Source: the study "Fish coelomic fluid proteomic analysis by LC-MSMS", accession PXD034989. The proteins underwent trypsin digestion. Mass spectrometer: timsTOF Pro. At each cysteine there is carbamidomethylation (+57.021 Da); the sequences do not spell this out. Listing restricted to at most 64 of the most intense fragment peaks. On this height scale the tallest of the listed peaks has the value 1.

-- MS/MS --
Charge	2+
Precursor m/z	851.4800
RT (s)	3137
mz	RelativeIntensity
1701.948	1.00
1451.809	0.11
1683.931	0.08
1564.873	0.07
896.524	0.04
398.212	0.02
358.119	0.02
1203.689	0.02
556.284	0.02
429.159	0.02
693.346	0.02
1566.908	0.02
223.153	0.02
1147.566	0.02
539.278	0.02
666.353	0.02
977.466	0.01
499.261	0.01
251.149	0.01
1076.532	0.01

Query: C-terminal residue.
Arginine (R)

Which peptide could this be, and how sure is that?
HLFTGHLIQNVGPIR
Match confidence: near certain
Could also be: n/a

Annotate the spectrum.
{"896.524": "y8", "1203.689": "y11", "1451.809": "y13", "1564.873": "y14", "251.149": "b2", "398.212": "b3", "499.261": "b4", "556.284": "b5", "693.346": "b6", "223.153": "a2", "1701.948": "prec"}

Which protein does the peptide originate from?
Hexosyltransferase (LOC113049247, A0A6P6K5B1, Carassius auratus), residues 236 to 250; number of other genes with the same peptide: 5.

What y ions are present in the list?
y8, y11, y13 and y14.